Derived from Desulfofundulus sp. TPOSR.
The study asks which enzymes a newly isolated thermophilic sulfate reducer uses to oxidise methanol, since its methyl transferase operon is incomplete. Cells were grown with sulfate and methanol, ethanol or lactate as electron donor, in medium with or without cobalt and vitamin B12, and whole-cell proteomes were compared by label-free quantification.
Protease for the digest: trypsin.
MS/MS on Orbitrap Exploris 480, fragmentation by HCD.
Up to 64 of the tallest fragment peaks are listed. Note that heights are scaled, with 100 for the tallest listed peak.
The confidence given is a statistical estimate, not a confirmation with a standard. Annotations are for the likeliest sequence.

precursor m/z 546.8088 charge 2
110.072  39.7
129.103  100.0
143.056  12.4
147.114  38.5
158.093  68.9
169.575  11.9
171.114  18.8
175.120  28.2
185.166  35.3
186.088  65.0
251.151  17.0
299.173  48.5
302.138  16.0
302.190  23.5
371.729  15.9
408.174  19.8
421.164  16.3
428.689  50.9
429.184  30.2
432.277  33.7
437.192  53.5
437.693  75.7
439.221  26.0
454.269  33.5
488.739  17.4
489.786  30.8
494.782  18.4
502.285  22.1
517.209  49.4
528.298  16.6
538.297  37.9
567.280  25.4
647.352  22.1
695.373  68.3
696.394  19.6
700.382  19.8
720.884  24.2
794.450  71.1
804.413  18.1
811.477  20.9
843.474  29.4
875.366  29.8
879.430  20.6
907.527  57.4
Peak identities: y1-H2O at 129.10 | y6 at 794.45 | a2 at 158.09 | y5 at 695.37 | b2 at 186.09 | y7 at 907.53 | b3 at 299.17 | y1 at 147.11 | precursor-NH3 2+ at 538.30 | y7 2+ at 454.27 | y8 2+ at 489.79 | y3 at 439.22 | y4 at 567.28
Proposed sequence: NALVKQYEK (99%)
Calculated monoisotopic mass: 1091.5975 Da
Precursor error: +5.1 ppm
Residues whose order the peaks leave open: Y7-E8